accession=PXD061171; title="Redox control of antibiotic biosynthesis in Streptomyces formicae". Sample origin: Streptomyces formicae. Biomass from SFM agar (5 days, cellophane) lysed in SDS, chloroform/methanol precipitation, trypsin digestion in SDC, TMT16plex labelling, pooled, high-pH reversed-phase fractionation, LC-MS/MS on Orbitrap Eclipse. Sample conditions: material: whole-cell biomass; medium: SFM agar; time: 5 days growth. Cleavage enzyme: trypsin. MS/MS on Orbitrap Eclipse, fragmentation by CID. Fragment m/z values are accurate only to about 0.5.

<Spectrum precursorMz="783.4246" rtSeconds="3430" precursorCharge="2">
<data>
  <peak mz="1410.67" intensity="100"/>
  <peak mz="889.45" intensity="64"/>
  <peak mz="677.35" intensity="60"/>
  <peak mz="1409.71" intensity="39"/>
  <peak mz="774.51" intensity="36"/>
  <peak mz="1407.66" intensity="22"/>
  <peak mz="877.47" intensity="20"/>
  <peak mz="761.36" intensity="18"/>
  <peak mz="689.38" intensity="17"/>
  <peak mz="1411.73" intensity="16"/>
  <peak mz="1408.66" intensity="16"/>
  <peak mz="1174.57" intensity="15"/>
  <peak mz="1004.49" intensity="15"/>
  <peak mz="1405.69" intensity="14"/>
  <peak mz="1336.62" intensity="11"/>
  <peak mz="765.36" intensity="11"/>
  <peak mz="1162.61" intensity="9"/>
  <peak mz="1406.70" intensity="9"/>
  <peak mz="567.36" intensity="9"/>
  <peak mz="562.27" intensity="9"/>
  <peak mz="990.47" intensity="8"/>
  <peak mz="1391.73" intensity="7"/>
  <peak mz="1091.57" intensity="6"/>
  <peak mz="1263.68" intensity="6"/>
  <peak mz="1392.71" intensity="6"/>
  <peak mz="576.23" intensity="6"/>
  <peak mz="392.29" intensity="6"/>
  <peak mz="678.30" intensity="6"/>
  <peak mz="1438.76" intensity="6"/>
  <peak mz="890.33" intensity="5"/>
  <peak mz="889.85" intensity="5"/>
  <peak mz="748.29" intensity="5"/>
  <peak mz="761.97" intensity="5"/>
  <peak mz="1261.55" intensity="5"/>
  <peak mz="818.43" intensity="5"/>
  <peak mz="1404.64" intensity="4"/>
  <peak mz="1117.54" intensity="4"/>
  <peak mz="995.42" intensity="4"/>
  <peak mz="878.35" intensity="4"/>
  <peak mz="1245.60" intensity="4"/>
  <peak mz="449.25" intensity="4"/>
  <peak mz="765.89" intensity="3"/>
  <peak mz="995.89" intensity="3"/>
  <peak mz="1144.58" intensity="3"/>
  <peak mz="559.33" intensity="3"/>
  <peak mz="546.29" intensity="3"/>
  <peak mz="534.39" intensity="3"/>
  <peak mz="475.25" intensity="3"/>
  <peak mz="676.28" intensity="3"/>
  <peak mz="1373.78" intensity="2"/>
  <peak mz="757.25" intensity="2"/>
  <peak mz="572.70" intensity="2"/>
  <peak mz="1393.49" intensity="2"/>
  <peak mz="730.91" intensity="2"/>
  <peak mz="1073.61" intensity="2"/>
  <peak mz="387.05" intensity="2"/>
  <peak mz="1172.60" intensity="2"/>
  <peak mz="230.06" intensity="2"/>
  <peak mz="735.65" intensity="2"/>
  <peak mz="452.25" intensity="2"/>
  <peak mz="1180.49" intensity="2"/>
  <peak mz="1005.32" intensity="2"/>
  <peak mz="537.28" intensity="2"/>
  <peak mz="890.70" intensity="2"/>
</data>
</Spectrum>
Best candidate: (+304.21)-SGIDAELTATQR
Assignment confidence: near certain, 99%
Modifications: a TMTpro tag on the N-terminus
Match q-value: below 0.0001
Species: Streptomyces formicae
Interpreted peaks:
b(1)	392.29
b(2)	449.25
y(4)	475.25
a(3)	534.39
b(3)	562.27
y(5)	576.23
b(4)	677.35
b(4) isotope	678.30
y(6)	689.38
b(5)	748.29
prec-H2O^2	774.51
y(7)	818.43
b(6)	877.47
b(6) isotope	878.35
y(8)	889.45
b(7)	990.47
y(9)	1004.49
y(9) isotope	1005.32
b(8)-H2O	1073.61
b(8)	1091.57
y(10)	1117.54
b(9)-H2O	1144.58
b(9)	1162.61
y(11)	1174.57
b(10)-H2O	1245.60
b(10)	1263.68
b(11)-H2O	1373.78
b(11)	1391.73
b(11) isotope	1392.71